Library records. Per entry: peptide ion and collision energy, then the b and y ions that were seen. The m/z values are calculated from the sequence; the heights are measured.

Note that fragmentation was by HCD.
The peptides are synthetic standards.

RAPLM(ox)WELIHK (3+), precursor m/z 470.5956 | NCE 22
147.113 14 y1
228.146 9 b2
255.674 4 y4(2+)
284.172 16 y2
293.163 70 b5(2+)
320.195 3 y5(2+)
325.198 3 b3
386.202 11 b6(2+)
397.256 12 y3
413.235 20 y6(2+)
438.282 100 b4
450.723 11 b7(2+)
486.752 15 y7(2+)
507.266 11 b8(2+)
510.340 36 y4
563.807 2 b9(2+)
585.318 53 b5
632.337 25 b10(2+)
639.382 37 y5
771.397 14 b6
825.462 92 y6
900.440 5 b7
972.497 4 y7
1013.524 5 b8
1126.608 3 b9

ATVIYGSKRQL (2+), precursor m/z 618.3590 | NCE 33
173.092 13 b2
272.160 17 b3
344.709 2 y6(2+)
385.245 12 b4
416.262 5 y3
426.240 28 y7(2+)
482.782 29 y8(2+)
488.782 1 b9(2+)
532.317 20 y9(2+)
548.308 1 b5
552.812 3 b10(2+)
582.840 8 y10(2+)
631.389 8 y5
688.410 63 y6
851.473 100 y7
964.557 39 y8
976.557 2 b9
1063.626 9 y9

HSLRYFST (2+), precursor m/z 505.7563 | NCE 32
120.066 42 y1
207.098 14 y2
225.098 80 b2
247.645 4 b4(2+)
329.177 10 b5(2+)
338.182 7 b3
402.711 23 b6(2+)
437.227 10 y7(2+)
446.227 18 b7(2+)
494.283 11 b4
657.347 14 b5
673.330 29 y5
786.414 100 y6
804.415 21 b6
873.446 6 y7
891.447 10 b7

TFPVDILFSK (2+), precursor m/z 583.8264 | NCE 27
147.113 1 y1
234.145 2 y2
249.123 14 b2
381.213 3 y3
459.768 100 y8(2+)
494.297 2 y4
533.303 2 y9(2+)
607.381 2 y5
722.408 13 y6
821.477 6 y7
918.529 54 y8

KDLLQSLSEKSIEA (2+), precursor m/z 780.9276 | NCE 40
219.098 12 y2
244.129 100 b2
332.182 3 y3
357.213 85 b3
470.297 38 b4
482.253 3 y9(2+)
547.309 21 y5
598.356 21 b5
615.340 18 b11(2+)
676.351 3 y6
685.388 15 b6
798.472 18 b7
885.504 12 b8
963.499 6 y9
1014.547 21 b9

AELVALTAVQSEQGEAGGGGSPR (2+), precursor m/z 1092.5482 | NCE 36
175.119 12 y1
201.087 74 b2
272.172 31 y2
314.171 100 b3
359.204 5 y3
413.239 34 b4
416.225 8 y4
473.247 10 y5
484.277 29 b5
530.268 12 y6
587.290 31 y7
597.361 7 b6
658.327 54 y8
698.408 5 b7
769.445 2 b8
787.369 9 y9
844.391 41 y10
972.449 43 y11
1101.492 29 y12
1188.524 82 y13
1316.583 77 y14
1415.651 77 y15
1486.688 63 y16
1587.736 64 y17
1700.820 24 y18
1771.857 17 y19
1870.925 2 y20

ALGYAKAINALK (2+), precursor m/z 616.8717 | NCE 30
147.113 43 y1
185.128 36 b2
242.150 32 b3
260.197 19 y2
331.234 8 y3
379.250 5 y7(2+)
405.213 12 b4
414.769 8 y8(2+)
445.277 13 y4
451.758 9 b9(2+)
476.250 7 b5
487.277 7 b10(2+)
496.300 19 y9(2+)
524.811 100 y10(2+)
558.361 13 y5
581.353 38 y11(2+)
604.345 9 b6
629.398 41 y6
675.382 12 b7
757.493 45 y7
788.466 10 b8
828.530 59 y8
902.509 20 b9
973.547 31 b10
991.594 12 y9
1048.615 66 y10
1086.631 10 b11